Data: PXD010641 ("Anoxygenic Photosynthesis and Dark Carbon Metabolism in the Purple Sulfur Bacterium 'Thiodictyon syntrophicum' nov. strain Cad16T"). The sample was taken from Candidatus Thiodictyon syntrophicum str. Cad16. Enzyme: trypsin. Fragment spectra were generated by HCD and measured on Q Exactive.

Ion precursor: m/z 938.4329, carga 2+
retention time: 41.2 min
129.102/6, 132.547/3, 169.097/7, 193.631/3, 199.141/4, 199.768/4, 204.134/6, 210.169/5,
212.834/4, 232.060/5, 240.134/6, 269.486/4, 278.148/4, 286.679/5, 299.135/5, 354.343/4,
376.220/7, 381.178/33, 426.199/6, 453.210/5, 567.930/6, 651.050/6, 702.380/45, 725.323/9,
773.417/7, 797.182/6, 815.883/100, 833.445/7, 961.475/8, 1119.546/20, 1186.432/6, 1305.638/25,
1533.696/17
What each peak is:
y18(2+) 815.883
y8 702.380
internal-PPAD 381.178
y13 1119.546
y17 1533.696
y11 961.475
y9 773.417
internal-PA 169.097
y4 376.220
y2 204.134
internal-APA 240.134
y1-H2O 129.102
Best match: GSTPPADMGTGMAPAGTATGK, 0.90
Elemental formula: C76H126N22O29S2
Theoretical neutral mass: 1874.8502 Da
Mass error: +0.5 ppm
Backbone bonds with an ion: 8 of 20
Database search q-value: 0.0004
Source protein: Chromosome partitioning protein ParB (THSYN_27985, A0A2K8UFR0)
Location: 82-102
Taxon: Candidatus Thiodictyon
Precursor neutral mass: 1874.851 Da
Order not fixed by the main ion series: G1-T3, P5-M8, G9-T10, G11-M12, P14-T17, A18-T19, G20-K21